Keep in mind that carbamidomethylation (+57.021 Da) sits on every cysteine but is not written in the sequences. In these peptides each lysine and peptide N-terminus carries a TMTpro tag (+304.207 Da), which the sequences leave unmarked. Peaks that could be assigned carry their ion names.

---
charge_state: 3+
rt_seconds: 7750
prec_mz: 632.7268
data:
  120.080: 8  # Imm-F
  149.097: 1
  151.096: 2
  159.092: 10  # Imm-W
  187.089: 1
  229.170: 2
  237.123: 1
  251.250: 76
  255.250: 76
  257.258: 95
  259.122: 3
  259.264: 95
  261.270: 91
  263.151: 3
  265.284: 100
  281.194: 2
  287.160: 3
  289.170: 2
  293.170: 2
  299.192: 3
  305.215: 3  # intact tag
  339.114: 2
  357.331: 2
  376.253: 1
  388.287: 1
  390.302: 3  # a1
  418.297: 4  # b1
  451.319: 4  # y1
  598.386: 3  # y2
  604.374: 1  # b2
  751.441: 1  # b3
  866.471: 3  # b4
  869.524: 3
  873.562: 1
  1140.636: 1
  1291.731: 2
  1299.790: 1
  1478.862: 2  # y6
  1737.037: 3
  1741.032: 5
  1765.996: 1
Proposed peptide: IWFDKFK
Est. probability: 0.90
Formula: C75[13C]21H145N13[15N]6O19
Share of listed intensity explained: 7%
Bond coverage: 6 of 6
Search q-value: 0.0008
Neutral mass: 1895.159 Da

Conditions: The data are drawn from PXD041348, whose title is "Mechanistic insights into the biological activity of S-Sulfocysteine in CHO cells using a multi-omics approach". Organism(s): Cricetulus griseus. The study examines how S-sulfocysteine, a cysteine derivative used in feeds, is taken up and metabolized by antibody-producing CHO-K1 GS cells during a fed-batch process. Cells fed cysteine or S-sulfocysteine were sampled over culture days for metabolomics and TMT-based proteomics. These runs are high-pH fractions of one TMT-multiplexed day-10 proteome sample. Conditions of this sample: run type: fraction series; strain: CHO-K1 GS; material: cells; extract: tryptic peptides, high pH reversed-phase fraction; fraction: fraction 4. Proteolysis: trypsin. Instrument | timsTOF Pro.